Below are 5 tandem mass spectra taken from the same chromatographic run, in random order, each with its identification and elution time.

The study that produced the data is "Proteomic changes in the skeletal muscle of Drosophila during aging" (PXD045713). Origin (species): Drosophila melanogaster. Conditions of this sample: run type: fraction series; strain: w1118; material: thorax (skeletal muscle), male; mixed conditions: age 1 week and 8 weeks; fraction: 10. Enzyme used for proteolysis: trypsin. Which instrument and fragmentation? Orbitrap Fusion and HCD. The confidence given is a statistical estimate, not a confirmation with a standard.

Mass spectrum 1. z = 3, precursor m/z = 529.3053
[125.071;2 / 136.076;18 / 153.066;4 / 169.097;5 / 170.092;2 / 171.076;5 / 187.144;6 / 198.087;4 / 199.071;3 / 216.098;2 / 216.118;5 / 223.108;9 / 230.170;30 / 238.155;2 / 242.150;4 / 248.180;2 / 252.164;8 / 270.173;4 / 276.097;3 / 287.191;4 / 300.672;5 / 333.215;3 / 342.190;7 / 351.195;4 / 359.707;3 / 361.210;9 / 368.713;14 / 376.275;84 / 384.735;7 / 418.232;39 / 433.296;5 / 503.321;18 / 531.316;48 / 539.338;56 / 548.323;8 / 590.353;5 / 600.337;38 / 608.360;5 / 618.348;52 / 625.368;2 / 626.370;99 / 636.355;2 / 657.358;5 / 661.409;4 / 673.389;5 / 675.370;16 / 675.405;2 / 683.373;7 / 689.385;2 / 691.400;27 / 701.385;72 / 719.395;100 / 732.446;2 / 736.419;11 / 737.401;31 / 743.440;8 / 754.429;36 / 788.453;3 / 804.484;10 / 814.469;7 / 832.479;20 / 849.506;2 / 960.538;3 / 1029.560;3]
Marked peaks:
ion	m/z
y1 +K[TMT6plex]	376.275
y2 +Y	539.338
y2++	270.173
y3 +S	626.370
y4 +Q	754.429
b1 +[TMT6plex]-M	361.210
b2 +G	418.232
b3 +I	531.316
b4 +S	618.348
b5 +T	719.395
b6 +L	832.479
b7 +Q	960.538
y3-H2O	608.360
y4-H2O	736.419
y4-NH3	737.401
y4-H2O++	368.713
y5-H2O	849.506
b4-H2O	600.337
b5-H2O	701.385
b6-H2O	814.469
b8-H2O	1029.560
a1	333.215
a3	503.321
a4	590.353
a5	691.400
a6	804.484
int(QS-H2O)	198.087
int(QS)	216.098
int(LQ)	242.150
imm Y	136.076
intact tag	230.170
Putative IDs:
1) [TMT6plex]-MGISTLQSYK[TMT6plex] [99%]
Elution time: 71.0 minutes

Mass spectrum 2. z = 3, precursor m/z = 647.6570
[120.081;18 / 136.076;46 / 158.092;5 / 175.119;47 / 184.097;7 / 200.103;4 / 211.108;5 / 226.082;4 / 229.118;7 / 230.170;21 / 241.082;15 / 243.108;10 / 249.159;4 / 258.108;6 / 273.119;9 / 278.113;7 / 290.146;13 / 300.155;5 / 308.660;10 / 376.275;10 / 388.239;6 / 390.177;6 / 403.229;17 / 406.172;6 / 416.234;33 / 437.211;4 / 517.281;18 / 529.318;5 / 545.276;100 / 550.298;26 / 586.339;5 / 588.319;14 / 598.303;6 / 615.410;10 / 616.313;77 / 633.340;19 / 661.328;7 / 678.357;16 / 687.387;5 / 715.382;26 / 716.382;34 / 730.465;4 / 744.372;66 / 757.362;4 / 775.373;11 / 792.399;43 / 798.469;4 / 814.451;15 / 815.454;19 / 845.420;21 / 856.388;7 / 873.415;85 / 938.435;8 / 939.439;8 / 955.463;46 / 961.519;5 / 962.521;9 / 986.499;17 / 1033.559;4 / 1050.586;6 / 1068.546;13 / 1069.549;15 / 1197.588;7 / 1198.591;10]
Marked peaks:
ion	m/z
y1 +R	175.119
y2 +D	290.146
y3 +L	403.229
y4 +F	550.298
y5 +Q	678.357
y6 +N	792.399
y7 +Y	955.463
y8 +L	1068.546
y9 +E	1197.588
b2 +[TMT6plex]-GE	416.234
b3 +E	545.276
b4 +A	616.313
b5 +Q	744.372
b6 +E	873.415
b7 +L	986.499
y1-NH3	158.092
y2-NH3	273.119
y5-NH3	661.328
y6-NH3	775.373
y7-NH3	938.435
b4-H2O	598.303
b6-NH3	856.388
a2	388.239
a3	517.281
a4	588.319
a5	716.382
a6	845.420
int(AQ)	200.103
int(LD)	229.118
int(NQ)	243.108
int(QE)	258.108
int(YN)	278.113
int(NQF)	390.177
int(YNQ)	406.172
imm F	120.081
imm Y	136.076
intact tag	230.170
y7-NH3 isotope	939.439
y8 isotope	1069.549
Putative IDs:
1) [TMT6plex]-GEEAQELYNQFLDR [99%]
Elution time: 87.3 minutes

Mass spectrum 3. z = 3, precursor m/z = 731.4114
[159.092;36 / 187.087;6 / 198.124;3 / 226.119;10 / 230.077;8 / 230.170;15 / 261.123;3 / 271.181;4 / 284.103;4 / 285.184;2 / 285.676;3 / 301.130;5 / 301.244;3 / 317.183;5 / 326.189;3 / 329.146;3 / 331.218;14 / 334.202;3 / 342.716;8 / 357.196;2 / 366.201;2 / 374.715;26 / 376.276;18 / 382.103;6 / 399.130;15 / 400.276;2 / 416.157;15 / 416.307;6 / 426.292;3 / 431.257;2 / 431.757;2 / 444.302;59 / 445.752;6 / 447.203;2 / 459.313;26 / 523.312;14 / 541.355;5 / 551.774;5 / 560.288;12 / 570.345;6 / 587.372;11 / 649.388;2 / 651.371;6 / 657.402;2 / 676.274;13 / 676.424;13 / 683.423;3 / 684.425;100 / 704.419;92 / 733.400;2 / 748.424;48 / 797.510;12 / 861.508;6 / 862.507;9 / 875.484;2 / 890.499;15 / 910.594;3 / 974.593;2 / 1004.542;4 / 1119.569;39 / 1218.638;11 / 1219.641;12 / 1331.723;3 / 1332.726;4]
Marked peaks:
ion	m/z
y1 +K[TMT6plex]	376.276
y2 +M[Oxidation]	523.312
y3 +Q	651.371
y3++	326.189
y4 +P	748.424
y4++	374.715
y5 +I	861.508
y5++	431.257
y6 +I	974.593
b1 +[TMT6plex]-T	331.218
b2 +L	444.302
b3 +P	541.355
b4 +Y	704.419
b5 +W	890.499
b6 +N	1004.542
b7 +D	1119.569
b8 +V	1218.638
b9 +I	1331.723
y2-CH4SO	459.313
y3-CH4SO	587.372
y4-CH4SO	684.425
y4-CH4SO++	342.716
y4-NH3++	366.201
y5-CH4SO	797.510
y6-CH4SO	910.594
b2-H2O	426.292
a2	416.307
a4	676.424
a5	862.507
int(PQ-CO)	198.124
int(PQ)	226.119
int(ND)	230.077
int(PY)	261.123
int(WN)	301.130
int(NDV)	329.146
int(WND)	416.157
int(PYW)	447.203
int(LPYW)	560.288
int(PYWND)	676.274
imm W	159.092
intact tag	230.170
y5++ isotope	431.757
b8 isotope	1219.641
b9 isotope	1332.726
Putative IDs:
1) [TMT6plex]-TLPYWNDVIIPQM[Oxidation]K[TMT6plex] [99%]
Elution time: 115.0 minutes

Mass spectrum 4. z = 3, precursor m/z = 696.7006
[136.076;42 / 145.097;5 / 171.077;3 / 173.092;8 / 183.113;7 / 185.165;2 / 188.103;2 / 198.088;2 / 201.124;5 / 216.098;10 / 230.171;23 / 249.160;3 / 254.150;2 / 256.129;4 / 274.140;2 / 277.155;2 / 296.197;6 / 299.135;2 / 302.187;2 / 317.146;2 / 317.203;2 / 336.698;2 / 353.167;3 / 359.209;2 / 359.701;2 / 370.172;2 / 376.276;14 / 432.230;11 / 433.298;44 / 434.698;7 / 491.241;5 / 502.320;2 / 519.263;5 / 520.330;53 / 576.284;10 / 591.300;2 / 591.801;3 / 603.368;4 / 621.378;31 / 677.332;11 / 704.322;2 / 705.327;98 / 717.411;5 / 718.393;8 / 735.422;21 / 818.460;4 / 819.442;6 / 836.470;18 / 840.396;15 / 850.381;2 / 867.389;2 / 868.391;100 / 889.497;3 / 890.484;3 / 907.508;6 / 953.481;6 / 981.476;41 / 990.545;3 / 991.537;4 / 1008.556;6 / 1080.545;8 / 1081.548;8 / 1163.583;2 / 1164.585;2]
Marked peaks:
ion	m/z
y1 +K[TMT6plex]	376.276
y2 +G	433.298
y3 +S	520.330
y4 +T	621.378
y5 +N	735.422
y6 +T	836.470
y7 +A	907.508
y8 +T	1008.556
y15+++	591.300
b1 +[TMT6plex]-S	317.203
b2 +D	432.230
b3 +S	519.263
b4 +G	576.284
b5 +E	705.327
b6 +Y	868.391
b7 +L	981.476
b8 +V	1080.545
y3-H2O	502.320
y4-H2O	603.368
y4-H2O++	302.187
y5-H2O	717.411
y5-NH3	718.393
y5-H2O++	359.209
y5-NH3++	359.701
y6-H2O	818.460
y6-NH3	819.442
y7-H2O	889.497
y7-NH3	890.484
y8-H2O	990.545
y8-NH3	991.537
b6-H2O	850.381
b9-H2O	1163.583
a5	677.332
a6	840.396
a7	953.481
int(TA-CO)	145.097
int(TA)	173.092
int(VT-H2O)	183.113
int(TN-CO)	188.103
int(TN-H2O)	198.088
int(VT)	201.124
int(TN)	216.098
int(YL-CO)	249.160
int(TAT-H2O)	256.129
int(TAT)	274.140
int(YL)	277.155
int(TNT-H2O)	299.135
int(TNT)	317.146
imm Y	136.076
intact tag	230.171
b8 isotope	1081.548
b9-H2O isotope	1164.585
Putative IDs:
1) [TMT6plex]-SDSGEYLVTATNTSGK[TMT6plex] [99%]
Elution time: 49.9 minutes

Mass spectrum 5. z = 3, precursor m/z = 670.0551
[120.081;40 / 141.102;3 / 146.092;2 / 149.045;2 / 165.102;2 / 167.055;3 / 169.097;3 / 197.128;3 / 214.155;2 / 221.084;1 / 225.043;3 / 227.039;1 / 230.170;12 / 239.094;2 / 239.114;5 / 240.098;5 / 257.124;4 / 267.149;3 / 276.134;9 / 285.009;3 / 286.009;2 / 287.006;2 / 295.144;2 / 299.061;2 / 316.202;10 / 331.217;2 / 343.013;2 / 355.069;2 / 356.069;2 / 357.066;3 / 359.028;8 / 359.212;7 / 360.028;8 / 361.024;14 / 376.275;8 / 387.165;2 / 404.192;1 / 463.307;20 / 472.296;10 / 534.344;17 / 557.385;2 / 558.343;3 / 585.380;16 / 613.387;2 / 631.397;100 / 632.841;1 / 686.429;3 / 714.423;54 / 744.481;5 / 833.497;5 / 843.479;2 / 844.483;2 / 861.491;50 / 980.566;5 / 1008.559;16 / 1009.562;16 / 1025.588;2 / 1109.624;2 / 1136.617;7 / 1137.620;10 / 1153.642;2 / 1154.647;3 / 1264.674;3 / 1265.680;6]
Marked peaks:
ion	m/z
y1 +K[TMT6plex]	376.275
y2 +S	463.307
y3 +A	534.344
y4 +P	631.397
y4++	316.202
y5 +I	744.481
b1 +[TMT6plex]-E	359.212
b2 +L	472.296
b3 +L	585.380
b4 +E	714.423
b5 +F	861.491
b6 +F	1008.559
b7 +Q	1136.617
b8 +Q	1264.674
y4-H2O	613.387
b5-H2O	843.479
a1	331.217
a3	557.385
a4	686.429
a5	833.497
a6	980.566
int(PA-CO)	141.102
int(PA)	169.097
int(QQ)	257.124
int(FF-CO)	267.149
int(FQ)	276.134
int(FF)	295.144
int(FQQ)	404.192
imm F	120.081
intact tag	230.170
b5-H2O isotope	844.483
b6 isotope	1009.562
b7 isotope	1137.620
Putative IDs:
1) [TMT6plex]-ELLEFFQQIPASK[TMT6plex] [99%]
Elution time: 135.3 minutes